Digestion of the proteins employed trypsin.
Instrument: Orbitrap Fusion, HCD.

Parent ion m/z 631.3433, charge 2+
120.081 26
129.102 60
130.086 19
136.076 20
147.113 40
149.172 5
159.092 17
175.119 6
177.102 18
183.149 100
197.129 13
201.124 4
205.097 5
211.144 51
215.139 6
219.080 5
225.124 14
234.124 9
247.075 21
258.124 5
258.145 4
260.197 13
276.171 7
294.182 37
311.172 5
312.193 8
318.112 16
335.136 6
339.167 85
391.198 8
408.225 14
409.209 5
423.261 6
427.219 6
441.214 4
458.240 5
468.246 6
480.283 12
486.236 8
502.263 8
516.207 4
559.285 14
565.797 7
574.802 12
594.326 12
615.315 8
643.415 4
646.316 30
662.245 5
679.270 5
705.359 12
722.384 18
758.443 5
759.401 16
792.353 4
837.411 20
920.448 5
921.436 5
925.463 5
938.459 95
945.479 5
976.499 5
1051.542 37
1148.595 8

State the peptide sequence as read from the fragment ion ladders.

The neutral mass of the precursor (m/z 631.3433, 2+) is 1260.672 Da.

The y series goes from the C-terminus, and its starting value is water plus a proton (19.018):
y1 147.113: +128.095 = K
y2 260.197: +113.084 = L/I
y3 423.261: +163.064 = Y
y4 480.283: +57.022 = G
y5 594.326: +114.043 = N
y6 722.384: +128.058 = Q
y7 837.411: +115.027 = D
y8 938.459: +101.048 = T
y9 1051.542: +113.083 = L/I
y10 1148.595: +97.053 = P
From the last y ion to the whole peptide (MH+): 113.08 = L/I

The match is the peptide LPITDQNGYLK. Its calculated mass is 1260.671 Da. The steps do not tell L from I, so the letters chosen there are not shown by the ladders.

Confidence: 0.99
Peak assignments:
129.102 → y1-H2O
130.086 → y1-NH3
136.076 → immonium Y
147.113 → y1
183.149 → a2
197.129 → IT-H2O internal
211.144 → b2
215.139 → IT internal
260.197 → y2
294.182 → PIT-H2O internal
312.193 → PIT internal
335.136 → NGY internal
423.261 → y3
427.219 → PITD internal
480.283 → y4
565.797 → y10-H2O²⁺
574.802 → y10²⁺
594.326 → y5
705.359 → y6-NH3
722.384 → y6
837.411 → y7
920.448 → y8-H2O
921.436 → y8-NH3
938.459 → y8
1051.542 → y9
1148.595 → y10
Probable co-eluting peptide: MDAWLSGPNGSK/2 at m/z 631.80, with b2 247.075, b3 318.112, y5 502.263, y6 559.285, y7 646.316, y8 759.401, y9 945.479